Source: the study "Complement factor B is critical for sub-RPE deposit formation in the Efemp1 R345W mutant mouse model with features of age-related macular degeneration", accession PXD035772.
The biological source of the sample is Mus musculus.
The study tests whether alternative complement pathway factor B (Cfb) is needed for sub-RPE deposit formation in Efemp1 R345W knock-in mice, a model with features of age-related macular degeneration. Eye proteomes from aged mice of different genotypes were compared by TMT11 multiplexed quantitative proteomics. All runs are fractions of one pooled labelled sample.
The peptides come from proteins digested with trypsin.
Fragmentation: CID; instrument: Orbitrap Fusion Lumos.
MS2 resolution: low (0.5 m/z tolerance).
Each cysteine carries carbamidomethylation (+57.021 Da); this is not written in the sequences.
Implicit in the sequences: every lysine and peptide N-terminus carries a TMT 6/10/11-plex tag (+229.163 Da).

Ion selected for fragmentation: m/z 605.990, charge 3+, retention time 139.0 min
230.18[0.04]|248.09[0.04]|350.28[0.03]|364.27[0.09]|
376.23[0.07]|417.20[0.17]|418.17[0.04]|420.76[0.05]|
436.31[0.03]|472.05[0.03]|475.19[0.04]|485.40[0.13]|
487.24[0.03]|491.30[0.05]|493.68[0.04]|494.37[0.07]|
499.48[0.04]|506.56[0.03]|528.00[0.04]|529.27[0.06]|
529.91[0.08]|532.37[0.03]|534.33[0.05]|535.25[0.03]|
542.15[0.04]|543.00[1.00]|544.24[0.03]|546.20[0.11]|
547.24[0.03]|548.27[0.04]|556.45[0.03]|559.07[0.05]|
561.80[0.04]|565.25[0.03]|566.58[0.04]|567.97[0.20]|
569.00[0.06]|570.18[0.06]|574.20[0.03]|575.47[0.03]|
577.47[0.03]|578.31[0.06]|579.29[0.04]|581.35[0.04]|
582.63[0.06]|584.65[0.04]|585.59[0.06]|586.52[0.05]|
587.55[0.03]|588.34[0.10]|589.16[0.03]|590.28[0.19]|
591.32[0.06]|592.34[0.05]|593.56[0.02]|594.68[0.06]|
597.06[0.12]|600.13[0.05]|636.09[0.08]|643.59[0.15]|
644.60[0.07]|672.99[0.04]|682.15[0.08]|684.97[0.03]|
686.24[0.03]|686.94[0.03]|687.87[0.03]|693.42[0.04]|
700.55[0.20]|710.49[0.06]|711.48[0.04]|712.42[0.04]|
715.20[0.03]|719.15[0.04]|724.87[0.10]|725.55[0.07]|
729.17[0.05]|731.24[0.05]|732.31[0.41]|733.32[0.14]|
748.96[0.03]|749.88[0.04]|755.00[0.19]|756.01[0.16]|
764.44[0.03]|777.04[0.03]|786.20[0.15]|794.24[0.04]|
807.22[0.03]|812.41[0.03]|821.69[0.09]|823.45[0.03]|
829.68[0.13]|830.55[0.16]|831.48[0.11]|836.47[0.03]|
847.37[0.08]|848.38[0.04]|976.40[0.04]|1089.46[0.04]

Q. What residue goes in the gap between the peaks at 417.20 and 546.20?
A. The residue matching the gap of 129.00 is glutamate (E), residue mass 129.04.

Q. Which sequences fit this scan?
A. LRVELEDWEGNAR [almost certain, 99%]

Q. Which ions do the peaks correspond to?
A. 543.00 -> b7²⁺, 732.31 -> y6, 700.55 -> b9²⁺, 417.20 -> y4, 786.20 -> b11²⁺, 733.32 -> y6 M+1, 485.40 -> b6²⁺, 546.20 -> y5, 364.27 -> b4²⁺, 821.69 -> b12²⁺, 636.09 -> b8²⁺, 847.37 -> y7, 848.38 -> y7 M+1, 1089.46 -> y9, 499.48 -> b2, 418.17 -> y4 M+1, 976.40 -> y8, 547.24 -> y5 M+1

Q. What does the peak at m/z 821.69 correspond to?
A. That's b12²⁺ at m/z 821.69, in other words the first 12 residues (LRVELEDWEGNA), charge 2+.

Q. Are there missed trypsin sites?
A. missed=1; after R2.

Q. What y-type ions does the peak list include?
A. y4, y5, y6, y7, y8 and y9.

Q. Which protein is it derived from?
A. Angiopoietin-related protein 7 (Angptl7, Q8R1Q3), residues 210 to 222.